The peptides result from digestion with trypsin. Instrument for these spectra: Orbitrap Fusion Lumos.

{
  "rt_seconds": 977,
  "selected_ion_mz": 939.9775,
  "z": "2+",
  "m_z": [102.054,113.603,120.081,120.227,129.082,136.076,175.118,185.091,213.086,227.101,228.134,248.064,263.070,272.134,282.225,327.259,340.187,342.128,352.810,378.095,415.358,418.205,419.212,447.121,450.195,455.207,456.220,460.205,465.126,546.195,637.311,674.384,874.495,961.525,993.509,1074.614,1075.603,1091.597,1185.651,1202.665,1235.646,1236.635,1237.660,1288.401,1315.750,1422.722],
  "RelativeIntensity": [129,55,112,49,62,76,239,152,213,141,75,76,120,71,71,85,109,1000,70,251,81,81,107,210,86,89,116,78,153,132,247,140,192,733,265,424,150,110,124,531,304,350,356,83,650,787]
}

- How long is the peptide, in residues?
  A total of 17 residues.

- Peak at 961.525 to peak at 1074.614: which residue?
  That is a gap of 113.089, so it matches leucine or isoleucine (L/I) (residue mass 113.084).

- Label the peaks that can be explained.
  Imm-E at 102.054 | y_1+ at 175.118 | b_2+ at 263.070 | b_3+ at 378.095 | b_4-H2O+ at 447.121 | b_4+ at 465.126 | y_6+ at 674.384 | y_8+ at 874.495 | y_9+ at 961.525 | y_10+ at 1074.614 | y_11-NH3+ at 1185.651 | y_11+ at 1202.665 | y_12+ at 1315.750

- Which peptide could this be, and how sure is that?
  M[+15.9949]DDSVLQLSTVASELVR
Estimated confidence: confident, 99%
Other possibilities: none in contention